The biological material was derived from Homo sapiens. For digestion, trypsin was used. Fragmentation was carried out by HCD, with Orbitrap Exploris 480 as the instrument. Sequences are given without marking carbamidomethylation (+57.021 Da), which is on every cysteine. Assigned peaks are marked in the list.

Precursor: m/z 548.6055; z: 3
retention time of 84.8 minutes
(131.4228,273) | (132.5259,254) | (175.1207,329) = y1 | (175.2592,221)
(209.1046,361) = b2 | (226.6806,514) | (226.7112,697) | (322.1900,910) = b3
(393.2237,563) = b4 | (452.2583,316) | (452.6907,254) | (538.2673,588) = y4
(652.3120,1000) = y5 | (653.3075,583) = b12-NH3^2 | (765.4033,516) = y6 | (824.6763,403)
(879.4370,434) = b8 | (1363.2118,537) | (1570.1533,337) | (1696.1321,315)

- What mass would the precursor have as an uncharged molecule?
  It is 1642.795 Da, since (m/z − 1.00728) × 3 gives that value.

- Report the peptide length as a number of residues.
  14 amino acid residues.

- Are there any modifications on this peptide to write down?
  Nope.

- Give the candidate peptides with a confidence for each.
  AHLALEEDLNSEFR
ID confidence: 99%

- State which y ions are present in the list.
  y1, y4, y5 and y6.

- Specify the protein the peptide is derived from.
  Transcriptional regulator ATRX (ATRX, P46100), residues 405 to 418.

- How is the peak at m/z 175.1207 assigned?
  m/z 175.1207 is assigned as y1, that is, the last residue (R), charge 1+.

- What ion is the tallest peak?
  The ion y5 accounts for m/z 652.3120: the last 5 residues (NSEFR), charge 1+.